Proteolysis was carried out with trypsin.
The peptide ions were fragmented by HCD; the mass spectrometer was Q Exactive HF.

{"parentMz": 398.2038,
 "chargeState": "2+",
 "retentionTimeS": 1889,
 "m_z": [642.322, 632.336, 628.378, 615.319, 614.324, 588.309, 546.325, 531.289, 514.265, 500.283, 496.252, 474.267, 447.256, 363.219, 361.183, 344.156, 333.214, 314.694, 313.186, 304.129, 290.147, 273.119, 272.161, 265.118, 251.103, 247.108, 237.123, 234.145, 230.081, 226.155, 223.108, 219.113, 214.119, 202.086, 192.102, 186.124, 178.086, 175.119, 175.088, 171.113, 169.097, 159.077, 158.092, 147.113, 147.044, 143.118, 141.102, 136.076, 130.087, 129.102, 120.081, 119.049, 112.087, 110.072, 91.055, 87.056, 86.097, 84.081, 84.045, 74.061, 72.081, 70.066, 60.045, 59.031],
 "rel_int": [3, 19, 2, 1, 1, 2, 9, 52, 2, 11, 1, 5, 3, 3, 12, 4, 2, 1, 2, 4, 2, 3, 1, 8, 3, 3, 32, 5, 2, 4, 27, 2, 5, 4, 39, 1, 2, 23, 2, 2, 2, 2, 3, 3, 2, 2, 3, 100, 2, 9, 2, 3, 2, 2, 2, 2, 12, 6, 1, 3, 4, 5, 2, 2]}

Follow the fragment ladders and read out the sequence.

The precursor has m/z 398.2038 and charge 2+, which gives a neutral mass of 794.393 Da.

y ions: C-terminus first, starting mass water plus a proton (19.018):
y1 175.119: +156.101 = R
y2 290.147: +115.028 = D
y3 361.183: +71.036 = A
y4 474.267: +113.084 = L/I
y5 531.289: +57.022 = G
y6 632.336: +101.047 = T
MH+ minus the last y ion: 163.06 = Y

With a calculated mass of 794.392 Da, YTGLADR is the matched peptide. Caveat: nothing in these steps tells L from I.

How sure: very strong
Matched peaks: imm. T 74.061, imm. L/I 86.097, imm. R-NH3 112.087, imm. Y 136.076, int. GL-CO 143.118, y1-NH3 158.092, int. TG 159.077, int. GL 171.113, y1 175.119, a2 237.123, b2-H2O 247.108, b2 265.118, int. TGL 272.161, y2-NH3 273.119, y2 290.147, b3-H2O 304.129, y3-NH3 344.156, y3 361.183, y4 474.267, y5-NH3 514.265, y5 531.289, y6-H2O 614.324, y6 632.336